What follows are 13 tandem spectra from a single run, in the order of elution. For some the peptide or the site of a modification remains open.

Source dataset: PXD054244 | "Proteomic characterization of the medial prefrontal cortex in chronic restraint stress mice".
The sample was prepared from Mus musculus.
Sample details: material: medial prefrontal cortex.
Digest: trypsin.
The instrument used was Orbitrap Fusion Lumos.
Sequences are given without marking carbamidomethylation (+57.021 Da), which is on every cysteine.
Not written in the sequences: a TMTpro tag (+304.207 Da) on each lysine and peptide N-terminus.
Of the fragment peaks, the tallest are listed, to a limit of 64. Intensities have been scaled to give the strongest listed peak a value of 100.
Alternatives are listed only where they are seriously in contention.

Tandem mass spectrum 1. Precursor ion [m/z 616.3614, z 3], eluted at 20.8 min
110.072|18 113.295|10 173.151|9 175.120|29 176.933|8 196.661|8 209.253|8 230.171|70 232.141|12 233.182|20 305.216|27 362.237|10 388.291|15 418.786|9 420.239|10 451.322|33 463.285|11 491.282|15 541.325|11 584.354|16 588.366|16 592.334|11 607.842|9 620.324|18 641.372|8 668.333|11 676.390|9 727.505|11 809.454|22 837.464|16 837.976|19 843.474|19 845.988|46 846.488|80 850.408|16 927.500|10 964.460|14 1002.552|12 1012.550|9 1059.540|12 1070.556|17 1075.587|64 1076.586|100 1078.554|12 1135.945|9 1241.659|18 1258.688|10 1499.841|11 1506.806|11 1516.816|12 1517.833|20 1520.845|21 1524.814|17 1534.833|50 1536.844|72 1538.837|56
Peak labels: y1 = 451.322; b1 = 362.237; b2 = 491.282; b3 = 620.324; b5 = 850.408; b6 = 964.460; a2 = 463.285; a3 = 592.334; intact tag = 305.216
Best match: GEETENKK
Match confidence: more likely than not

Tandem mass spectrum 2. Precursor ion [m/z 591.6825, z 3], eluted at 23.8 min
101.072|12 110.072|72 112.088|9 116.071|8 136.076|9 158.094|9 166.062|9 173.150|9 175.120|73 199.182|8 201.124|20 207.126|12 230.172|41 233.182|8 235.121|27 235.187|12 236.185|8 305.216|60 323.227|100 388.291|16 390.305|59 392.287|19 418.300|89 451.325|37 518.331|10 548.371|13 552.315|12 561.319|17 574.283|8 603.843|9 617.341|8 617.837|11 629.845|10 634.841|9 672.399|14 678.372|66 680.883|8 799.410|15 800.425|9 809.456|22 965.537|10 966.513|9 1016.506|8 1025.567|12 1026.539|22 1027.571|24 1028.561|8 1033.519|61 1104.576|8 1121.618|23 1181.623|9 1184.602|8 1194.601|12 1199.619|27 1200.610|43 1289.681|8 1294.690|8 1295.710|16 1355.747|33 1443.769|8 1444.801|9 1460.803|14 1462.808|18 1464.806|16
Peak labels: no assignments
Best match: unidentified

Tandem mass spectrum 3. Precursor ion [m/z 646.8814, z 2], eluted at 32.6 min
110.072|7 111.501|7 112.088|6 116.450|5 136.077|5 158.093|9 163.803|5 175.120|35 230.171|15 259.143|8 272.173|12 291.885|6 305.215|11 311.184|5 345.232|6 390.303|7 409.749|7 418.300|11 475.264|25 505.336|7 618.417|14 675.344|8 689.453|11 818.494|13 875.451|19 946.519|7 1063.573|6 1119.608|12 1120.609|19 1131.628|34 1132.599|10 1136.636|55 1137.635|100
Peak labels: y1 = 175.120; y5 = 475.264; y7 = 675.344; y9 = 875.451; b1 = 418.300; b2 = 505.336; b3 = 618.417; b4 = 689.453; b5 = 818.494; y1-17 = 158.093; y2-17 = 259.143; a1 = 390.303; imm(R-17) = 112.088; intact tag = 305.215
Best match: ISLAEAGATR
Match confidence: highly likely
Modifications: only the fixed ones; Chemical formula: C49[13C]7H98N14[15N]2O18; Matched intensity: 37%; Cleavages seen: 6 of 9; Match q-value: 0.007; Protein: D-ribitol-5-phosphate cytidylyltransferase (Crppa, Q5RJG7); Residues: 115-124; Species: Mus musculus; Residues the ladder does not order: A6-T9

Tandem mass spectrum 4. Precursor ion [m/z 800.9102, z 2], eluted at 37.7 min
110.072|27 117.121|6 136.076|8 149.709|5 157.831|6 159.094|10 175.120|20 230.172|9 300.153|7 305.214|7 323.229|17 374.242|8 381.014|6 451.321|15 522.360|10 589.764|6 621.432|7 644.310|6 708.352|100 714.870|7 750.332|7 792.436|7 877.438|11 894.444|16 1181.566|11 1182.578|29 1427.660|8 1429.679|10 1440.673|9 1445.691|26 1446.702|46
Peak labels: no assignments
Best match: none found

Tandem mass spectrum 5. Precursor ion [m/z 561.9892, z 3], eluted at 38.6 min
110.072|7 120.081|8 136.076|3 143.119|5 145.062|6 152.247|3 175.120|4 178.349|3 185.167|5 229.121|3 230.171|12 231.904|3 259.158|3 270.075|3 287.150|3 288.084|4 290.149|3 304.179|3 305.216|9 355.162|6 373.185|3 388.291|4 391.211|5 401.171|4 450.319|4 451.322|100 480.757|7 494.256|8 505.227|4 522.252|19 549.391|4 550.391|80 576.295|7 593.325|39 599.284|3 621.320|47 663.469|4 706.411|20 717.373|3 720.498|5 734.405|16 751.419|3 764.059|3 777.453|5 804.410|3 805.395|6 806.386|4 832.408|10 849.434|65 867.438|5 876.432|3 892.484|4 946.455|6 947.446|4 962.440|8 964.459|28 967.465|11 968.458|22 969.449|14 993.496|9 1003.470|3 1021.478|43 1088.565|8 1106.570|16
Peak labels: no assignments
Best match: not identified

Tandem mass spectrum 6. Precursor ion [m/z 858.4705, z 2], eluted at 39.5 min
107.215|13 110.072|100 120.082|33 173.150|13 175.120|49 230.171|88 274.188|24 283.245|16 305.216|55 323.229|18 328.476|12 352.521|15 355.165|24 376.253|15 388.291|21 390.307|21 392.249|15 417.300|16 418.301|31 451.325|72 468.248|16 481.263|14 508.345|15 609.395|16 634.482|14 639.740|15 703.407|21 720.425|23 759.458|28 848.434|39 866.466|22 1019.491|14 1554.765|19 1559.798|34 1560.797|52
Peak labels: no assignments
Best match: no peptide assigned

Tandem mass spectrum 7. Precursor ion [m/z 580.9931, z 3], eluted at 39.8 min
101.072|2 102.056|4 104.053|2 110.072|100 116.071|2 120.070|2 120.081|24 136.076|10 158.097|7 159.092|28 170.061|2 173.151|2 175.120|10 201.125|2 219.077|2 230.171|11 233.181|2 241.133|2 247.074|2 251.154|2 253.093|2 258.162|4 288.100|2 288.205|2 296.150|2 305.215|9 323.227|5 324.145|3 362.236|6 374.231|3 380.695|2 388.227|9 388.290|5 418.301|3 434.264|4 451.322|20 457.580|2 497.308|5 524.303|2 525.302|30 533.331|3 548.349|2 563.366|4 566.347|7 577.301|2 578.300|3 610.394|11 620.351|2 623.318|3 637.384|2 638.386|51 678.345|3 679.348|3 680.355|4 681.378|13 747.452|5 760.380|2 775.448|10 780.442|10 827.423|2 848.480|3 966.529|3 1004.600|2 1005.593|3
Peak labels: no assignments
Best match: unassigned

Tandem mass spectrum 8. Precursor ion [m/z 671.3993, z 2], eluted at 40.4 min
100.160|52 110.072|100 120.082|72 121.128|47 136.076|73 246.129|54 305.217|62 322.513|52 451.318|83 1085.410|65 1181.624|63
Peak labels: no assignments
Best match: not identified

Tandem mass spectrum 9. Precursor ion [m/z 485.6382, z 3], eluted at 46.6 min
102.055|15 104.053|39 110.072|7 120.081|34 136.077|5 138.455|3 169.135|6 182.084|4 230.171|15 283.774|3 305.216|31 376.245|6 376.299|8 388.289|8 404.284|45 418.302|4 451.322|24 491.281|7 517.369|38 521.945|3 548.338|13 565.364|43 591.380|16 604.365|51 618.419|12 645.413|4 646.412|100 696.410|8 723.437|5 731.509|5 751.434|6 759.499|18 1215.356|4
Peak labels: y1 = 451.322; y2 = 565.364; y3 = 696.410; b1 = 404.284; b2 = 517.369; b3 = 646.412; b4 = 759.499; y2-17 = 548.338; a3 = 618.419; imm(E) = 102.055; imm(M) = 104.053; intact tag = 305.216
Best match: VLELMNK
Match confidence: highly likely
Modifications: only the fixed ones; Chemical formula: C53[13C]14H117N11[15N]4O17S; Matched intensity: 65%; Cleavages seen: 6 of 6; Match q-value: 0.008; Protein: Nuclear pore complex protein Nup93 (Nup93, Q8BJ71); Residues: 638-644; Species: Mus musculus; Residues the ladder does not order: none

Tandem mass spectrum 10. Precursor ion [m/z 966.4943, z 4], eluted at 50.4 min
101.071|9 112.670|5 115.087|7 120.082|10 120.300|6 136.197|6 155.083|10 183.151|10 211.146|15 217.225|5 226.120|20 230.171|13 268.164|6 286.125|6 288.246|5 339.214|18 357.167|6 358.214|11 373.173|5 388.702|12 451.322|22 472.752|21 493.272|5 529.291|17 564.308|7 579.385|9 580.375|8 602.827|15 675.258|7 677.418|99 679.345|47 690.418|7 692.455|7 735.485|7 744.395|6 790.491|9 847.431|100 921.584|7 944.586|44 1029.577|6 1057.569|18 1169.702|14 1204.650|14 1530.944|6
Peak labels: y1 = 451.322; y3 = 677.418; y3^2 = 339.214; y4 = 790.491; y6 = 944.586; y8 = 1169.702; b3 = 564.308; b4 = 679.345; b6 = 847.431; b8 = 1057.569; b9 = 1204.650; a8 = 1029.577; PG internal = 155.083; PI-28 internal = 183.151; PI internal = 211.146; PQ internal = 226.120; PMG internal = 286.125; PIF internal = 358.214; LSDG internal = 373.173; imm(Q) = 101.071; imm(F) = 120.082
Best match: AMGDPAPIFLSDGTAAAQCPMGASAPQPGLPEK at M+1
Match confidence: highly likely
Modifications: only the fixed ones; Chemical formula: C156[13C]14H271N39[15N]4O52S3; Matched intensity: 72%; Cleavages seen: 10 of 32; Residues the ladder does not order: A1-G3, P5-A6, P7-I8, L10-A25, P26-Q27, P28-G29, P31-E32

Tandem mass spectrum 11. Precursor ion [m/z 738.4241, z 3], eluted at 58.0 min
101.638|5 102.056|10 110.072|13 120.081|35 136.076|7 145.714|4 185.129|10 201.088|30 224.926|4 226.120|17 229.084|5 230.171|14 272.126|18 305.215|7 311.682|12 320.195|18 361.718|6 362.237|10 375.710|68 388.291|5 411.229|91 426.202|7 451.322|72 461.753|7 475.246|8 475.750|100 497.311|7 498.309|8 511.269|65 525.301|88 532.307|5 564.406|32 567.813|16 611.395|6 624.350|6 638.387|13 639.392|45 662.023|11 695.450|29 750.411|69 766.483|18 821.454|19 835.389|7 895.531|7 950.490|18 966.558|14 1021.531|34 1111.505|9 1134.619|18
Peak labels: no assignments
Best match: none found

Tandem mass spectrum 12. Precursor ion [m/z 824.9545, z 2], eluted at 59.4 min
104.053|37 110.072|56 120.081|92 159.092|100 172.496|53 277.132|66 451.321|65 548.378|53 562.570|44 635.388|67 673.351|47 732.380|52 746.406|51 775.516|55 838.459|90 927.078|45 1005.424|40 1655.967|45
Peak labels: no assignments
Best match: no peptide assigned

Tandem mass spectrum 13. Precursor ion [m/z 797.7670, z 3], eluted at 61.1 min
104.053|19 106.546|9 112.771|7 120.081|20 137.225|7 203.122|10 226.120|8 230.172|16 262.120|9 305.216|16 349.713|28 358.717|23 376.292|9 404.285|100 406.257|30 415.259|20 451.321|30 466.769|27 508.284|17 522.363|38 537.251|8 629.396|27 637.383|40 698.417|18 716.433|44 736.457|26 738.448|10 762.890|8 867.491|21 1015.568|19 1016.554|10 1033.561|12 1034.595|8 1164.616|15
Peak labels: no assignments
Best match: none found